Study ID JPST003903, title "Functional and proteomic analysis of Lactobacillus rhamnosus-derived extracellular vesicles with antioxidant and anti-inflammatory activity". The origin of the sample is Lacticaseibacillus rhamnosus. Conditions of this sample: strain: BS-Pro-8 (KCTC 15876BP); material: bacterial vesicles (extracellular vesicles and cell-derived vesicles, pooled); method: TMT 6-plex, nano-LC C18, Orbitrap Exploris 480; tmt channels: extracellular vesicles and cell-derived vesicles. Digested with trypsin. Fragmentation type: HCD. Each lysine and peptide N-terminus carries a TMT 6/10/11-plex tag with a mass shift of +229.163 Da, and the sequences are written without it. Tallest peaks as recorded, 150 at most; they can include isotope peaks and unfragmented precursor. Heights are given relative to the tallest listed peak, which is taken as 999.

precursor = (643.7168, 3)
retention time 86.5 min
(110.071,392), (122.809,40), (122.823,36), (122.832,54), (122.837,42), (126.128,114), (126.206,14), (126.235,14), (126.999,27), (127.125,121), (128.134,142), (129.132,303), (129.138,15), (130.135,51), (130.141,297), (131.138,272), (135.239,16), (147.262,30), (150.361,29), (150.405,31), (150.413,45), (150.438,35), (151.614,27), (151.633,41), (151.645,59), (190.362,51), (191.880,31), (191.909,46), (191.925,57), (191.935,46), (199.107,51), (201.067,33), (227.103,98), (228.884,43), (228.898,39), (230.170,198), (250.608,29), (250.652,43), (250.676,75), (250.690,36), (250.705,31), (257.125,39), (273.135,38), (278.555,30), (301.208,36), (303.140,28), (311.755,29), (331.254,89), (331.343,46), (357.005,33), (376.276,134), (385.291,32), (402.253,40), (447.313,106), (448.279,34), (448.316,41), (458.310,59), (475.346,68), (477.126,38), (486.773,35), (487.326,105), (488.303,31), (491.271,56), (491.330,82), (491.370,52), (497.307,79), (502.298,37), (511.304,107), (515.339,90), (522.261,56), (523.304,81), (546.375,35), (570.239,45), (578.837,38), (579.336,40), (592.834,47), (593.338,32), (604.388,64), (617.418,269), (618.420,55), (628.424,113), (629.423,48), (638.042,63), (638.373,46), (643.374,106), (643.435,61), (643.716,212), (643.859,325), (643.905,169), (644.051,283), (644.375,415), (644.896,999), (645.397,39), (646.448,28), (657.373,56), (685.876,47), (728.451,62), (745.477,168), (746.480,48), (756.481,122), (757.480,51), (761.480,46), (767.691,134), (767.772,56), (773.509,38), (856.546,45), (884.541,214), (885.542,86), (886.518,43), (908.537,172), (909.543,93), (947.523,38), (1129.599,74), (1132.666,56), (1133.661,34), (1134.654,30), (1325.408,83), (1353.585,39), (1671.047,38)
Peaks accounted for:
110.071,immonium H
126.128,reporter
127.125,reporter
128.134,reporter
129.132,reporter
129.138,reporter
130.135,reporter
130.141,reporter
131.138,reporter
230.170,intact tag
301.208,b1
376.276,y1
402.253,b2
447.313,y2
448.316,y2 isotope
502.298,b7-H2O 2+
511.304,b7 2+
515.339,b3
523.304,y7 2+
592.834,b8 2+
593.338,b8 2+ isotope
617.418,y4
618.420,y4 isotope
628.424,b4
629.423,b4 isotope
638.042,prec-NH3 3+
638.373,prec-NH3 3+ isotope
643.716,prec 3+
644.051,prec 3+ isotope
728.451,y5-NH3
745.477,y5
746.480,y5 isotope
756.481,b5
757.480,b5 isotope
856.546,a6
884.541,b6
885.542,b6 isotope
908.537,y6
909.543,y6 isotope
Possible sequences:
- ATLLQQHYQGLAK	confident
Chemical formula: C82[13C]8H147N21[15N]2O23
Monoisotopic mass: 1928.1249 Da
Explained intensity: 47%
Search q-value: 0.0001
Protein match: Rqc2 homolog RqcH (rqcH, A0AAP8J2V0)
Position in protein: 195-207
Species: Lacticaseibacillus rhamnosus
Order not shown by the fragments: G10-L11